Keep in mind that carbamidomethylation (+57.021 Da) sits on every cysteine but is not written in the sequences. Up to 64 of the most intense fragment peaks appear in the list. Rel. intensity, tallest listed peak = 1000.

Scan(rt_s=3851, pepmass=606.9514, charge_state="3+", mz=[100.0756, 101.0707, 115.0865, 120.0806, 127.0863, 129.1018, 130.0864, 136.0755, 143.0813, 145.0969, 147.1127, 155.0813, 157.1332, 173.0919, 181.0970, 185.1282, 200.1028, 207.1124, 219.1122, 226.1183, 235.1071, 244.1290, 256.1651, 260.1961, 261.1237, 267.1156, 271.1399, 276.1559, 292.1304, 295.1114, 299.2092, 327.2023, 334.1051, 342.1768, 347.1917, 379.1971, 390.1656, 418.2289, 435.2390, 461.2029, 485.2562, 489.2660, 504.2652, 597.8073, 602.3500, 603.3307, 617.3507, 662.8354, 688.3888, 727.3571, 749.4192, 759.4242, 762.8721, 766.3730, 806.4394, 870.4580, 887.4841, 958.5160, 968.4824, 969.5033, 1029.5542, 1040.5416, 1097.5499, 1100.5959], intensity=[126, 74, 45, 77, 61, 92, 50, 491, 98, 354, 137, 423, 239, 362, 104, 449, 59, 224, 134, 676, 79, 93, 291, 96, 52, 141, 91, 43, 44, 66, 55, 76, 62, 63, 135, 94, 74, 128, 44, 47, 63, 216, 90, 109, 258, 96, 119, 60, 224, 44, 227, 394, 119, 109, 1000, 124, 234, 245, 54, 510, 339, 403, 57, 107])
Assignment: YMAEGAVEYAKELGCK (90%)
Molecular formula: C79H123N19O26S2
Monoisotopic mass: 1817.8328 Da
Precursor error: -0.2 ppm
Cleavages seen: 6 of 15
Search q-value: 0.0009
Order not shown by the fragments: Y1-M2, G5-V7, Y9-C15
Identified fragments: 129.10 y1-H2O+, 130.09 y1-NH3+, 136.08 immonium Y, 147.11 y1+, 267.12 a2+, 295.11 b2+, 662.84 y12++, 727.36 y13++, 762.87 y14++, 968.48 y8+, 1097.55 y9+
Probable second peptide in the scan: LAAAQAAIEDLK [z=2] - 185.13 b2+, 256.17 b3+, 260.20 y2+, 327.20 b4+, 504.27 y4+, 617.35 y5+, 688.39 y6+, 759.42 y7+, 887.48 y8+, 958.52 y9+, 1029.55 y10+, 1100.60 y11+

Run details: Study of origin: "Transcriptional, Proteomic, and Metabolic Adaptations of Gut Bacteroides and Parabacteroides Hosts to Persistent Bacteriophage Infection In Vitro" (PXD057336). Enzymatic digestion was performed using trypsin. The mass spectrometer used was Orbitrap Exploris 480, with HCD as the fragmentation method.